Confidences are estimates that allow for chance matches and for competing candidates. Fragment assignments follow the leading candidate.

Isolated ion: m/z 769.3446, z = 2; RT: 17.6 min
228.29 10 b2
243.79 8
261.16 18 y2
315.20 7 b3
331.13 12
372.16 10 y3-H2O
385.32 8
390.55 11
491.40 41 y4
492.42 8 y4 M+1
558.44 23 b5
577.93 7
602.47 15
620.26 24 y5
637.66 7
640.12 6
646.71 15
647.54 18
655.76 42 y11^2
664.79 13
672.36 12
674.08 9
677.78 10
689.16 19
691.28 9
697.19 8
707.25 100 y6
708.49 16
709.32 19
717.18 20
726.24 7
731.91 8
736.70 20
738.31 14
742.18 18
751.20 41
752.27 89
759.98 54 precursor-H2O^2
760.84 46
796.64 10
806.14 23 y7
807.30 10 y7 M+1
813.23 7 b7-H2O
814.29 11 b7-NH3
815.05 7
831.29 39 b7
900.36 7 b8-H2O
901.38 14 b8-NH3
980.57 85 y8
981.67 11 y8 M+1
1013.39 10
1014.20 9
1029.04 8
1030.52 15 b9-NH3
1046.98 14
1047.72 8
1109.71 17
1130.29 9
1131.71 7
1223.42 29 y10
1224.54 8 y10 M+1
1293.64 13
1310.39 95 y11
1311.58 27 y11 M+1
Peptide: NLSNEC(pam)VSETENK [99%]
Calculated monoisotopic mass: 1536.6726 Da | Error: +1.3 ppm | Share of listed intensity explained: 55% | Cleavages seen: 8 of 12 | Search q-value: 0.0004 | Source protein: Isoleucine--tRNA ligase (ileS, A0A4P9CAJ8) | Organism: Eubacterium maltosivorans | Precursor neutral mass: 1536.675 Da

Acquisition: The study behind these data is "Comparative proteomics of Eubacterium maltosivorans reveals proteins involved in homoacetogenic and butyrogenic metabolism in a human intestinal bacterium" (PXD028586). The sample was prepared from Eubacterium maltosivorans. Sample details: material: cells; time: late exponential phase. Protein cleavage by trypsin. Precursors were fragmented using CID; instrument: LTQ Orbitrap. Fragment tolerance: 0.5 m/z.